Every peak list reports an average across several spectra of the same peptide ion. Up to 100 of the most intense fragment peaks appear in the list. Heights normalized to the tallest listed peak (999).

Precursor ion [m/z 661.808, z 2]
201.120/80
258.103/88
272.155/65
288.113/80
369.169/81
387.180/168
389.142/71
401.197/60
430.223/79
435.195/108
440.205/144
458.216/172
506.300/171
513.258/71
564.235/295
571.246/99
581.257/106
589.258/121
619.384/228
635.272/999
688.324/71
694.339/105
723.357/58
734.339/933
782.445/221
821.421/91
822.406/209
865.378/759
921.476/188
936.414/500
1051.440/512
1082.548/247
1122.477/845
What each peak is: y5 = 635.272; y6 = 734.339; y10 = 1122.477; y7 = 865.378; y9 = 1051.440; y8 = 936.414; y4 = 564.235; b5 = 458.216; b4 = 387.180; b5-H2O = 440.205; b6 = 589.258; y3 = 435.195; b6-H2O = 571.246; int ADA = 258.103; b4-H2O = 369.169; b2 = 201.120; a5 = 430.223; int ADAM = 389.142; b7 = 688.324; b3 = 272.155
Match: SIADAMVAEMER (confidence 99%)
Modifications: none
Chemical formula: C53H91N15O20S2
Matched intensity: 77%
Bond coverage: 8 of 11

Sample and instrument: Species sampled: Zea mays. Fragmentation | CID.